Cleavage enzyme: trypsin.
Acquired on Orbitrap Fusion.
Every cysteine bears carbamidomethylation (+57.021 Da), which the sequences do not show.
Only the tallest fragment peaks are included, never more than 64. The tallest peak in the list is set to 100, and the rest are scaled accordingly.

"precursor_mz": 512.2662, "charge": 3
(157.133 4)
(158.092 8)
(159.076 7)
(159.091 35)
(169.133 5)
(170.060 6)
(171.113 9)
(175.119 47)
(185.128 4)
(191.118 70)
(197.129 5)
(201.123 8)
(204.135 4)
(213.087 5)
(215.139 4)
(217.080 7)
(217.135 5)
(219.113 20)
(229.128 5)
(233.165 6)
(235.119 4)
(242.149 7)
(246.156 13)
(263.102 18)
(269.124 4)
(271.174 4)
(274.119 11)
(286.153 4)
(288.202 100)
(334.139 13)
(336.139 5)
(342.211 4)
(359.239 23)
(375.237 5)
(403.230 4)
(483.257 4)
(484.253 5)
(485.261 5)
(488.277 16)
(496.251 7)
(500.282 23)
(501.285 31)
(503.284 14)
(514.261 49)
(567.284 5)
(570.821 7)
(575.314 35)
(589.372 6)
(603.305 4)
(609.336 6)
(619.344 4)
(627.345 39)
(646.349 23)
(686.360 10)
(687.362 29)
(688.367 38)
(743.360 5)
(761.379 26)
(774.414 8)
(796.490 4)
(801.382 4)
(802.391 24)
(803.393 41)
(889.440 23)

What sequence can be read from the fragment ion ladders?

For the precursor at m/z 512.2662 in charge state 3+, the neutral mass is 1533.777 Da.

y ions: C-terminus first, starting mass water plus a proton (19.018):
y1 175.119: +156.101 = R
y2 246.156: +71.037 = A
y3 359.239: +113.083 = L/I
y4 488.277: +129.038 = E
y5 575.314: +87.037 = S
y6 646.349: +71.035 = A
y7 761.379: +115.030 = D
Beyond the last y ion, up to the whole peptide (MH+): 773.41 = a gap (residues unknown)

b ions: N-terminus first, starting mass one proton (1.007):
b2 286.153: +285.146 = perhaps E + R, or V + W (order unknown)
b4 514.261: +228.108 = perhaps D + L/I, or E + V, or M + P (order unknown)
b5 627.345: +113.084 = L/I
b6 774.414: +147.069 = F
b7 889.440: +115.026 = D

Result: [285.146][228.108]LFDASELAR, incomplete where a mass is shown. Leu and Ile weigh the same, so both are written L.

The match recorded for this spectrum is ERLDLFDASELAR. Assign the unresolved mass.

285.146 Da is ER, whose residues add up to 285.144.
228.108 Da is LD, whose residues add up to 228.111.
The whole peptide comes to 1533.779 Da, against 1533.777 measured.

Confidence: firm
Fragment ions: y(1) +R at 175.119; y(2) +A at 246.156; y(3) +L at 359.239; y(4) +E at 488.277; y(5) +S at 575.314; y(6) +A at 646.349; y(7) +D at 761.379; b(2) +ER at 286.153; b(4) +LD at 514.261; b(5) +L at 627.345; b(6) +F at 774.414; b(7) +D at 889.440; y(1)-NH3 at 158.092; y(2)-NH3 at 229.128; y(3)-NH3 at 342.211; b(2)-NH3 at 269.124; b(3)-H2O^2 at 191.118; b(4)-H2O at 496.251; b(5)-H2O at 609.336; internal LA-CO at 157.133; internal AS at 159.076; internal LA at 185.128; internal SE at 217.080; internal FD at 263.102; internal FDA at 334.139